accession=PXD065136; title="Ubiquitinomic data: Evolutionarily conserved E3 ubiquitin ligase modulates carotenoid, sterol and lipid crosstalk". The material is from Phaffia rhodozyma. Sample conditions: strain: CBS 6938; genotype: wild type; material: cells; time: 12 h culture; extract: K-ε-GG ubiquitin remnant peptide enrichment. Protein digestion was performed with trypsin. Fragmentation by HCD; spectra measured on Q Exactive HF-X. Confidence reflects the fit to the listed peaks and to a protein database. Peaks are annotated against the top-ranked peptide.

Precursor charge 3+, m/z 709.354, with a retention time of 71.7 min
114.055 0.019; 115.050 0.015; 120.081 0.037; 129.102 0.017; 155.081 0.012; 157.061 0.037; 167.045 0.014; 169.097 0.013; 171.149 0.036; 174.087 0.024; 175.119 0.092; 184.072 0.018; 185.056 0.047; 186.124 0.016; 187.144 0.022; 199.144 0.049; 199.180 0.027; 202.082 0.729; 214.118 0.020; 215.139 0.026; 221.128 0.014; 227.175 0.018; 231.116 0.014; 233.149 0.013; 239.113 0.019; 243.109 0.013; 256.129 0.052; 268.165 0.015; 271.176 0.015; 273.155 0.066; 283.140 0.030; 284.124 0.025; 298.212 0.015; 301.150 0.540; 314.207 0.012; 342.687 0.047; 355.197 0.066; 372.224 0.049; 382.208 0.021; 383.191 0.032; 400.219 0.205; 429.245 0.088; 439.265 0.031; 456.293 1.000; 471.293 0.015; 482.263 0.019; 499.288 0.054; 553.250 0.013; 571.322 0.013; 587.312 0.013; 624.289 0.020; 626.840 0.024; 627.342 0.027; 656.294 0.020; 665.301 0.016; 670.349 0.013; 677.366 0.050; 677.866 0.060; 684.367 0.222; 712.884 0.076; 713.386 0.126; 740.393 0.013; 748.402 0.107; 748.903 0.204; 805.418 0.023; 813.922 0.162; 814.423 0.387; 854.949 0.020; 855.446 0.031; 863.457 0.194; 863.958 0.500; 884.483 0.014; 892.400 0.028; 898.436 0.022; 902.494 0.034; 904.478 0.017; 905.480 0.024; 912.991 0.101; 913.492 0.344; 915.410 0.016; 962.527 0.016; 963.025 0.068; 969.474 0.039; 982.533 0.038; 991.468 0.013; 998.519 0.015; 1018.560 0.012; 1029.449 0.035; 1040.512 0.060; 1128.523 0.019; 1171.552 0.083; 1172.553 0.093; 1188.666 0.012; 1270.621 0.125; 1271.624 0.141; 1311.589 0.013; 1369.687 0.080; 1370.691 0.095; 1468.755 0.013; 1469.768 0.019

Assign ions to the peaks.
429.245 y(4)
587.312 y(6)
684.367 y(7)
342.687 y(7) 2+
884.483 y(9)
998.519 y(10)
239.113 b(2)
553.250 b(5)
624.289 b(6)
915.410 b(9)
1029.449 b(11)
1128.523 b(12)
665.301 b(14) 2+
129.102 y(1)-H2O
813.922 y(18)-H2O 2+
1311.589 b(14)-H2O
656.294 b(14)-H2O 2+
120.081 imm(F)

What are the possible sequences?
THGWAASGFGGVNSIPSAPANK
Confidence: 99%
Not ruled out: n/a

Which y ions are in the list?
y4, y6, y7, y9 and y10.

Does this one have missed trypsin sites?
No.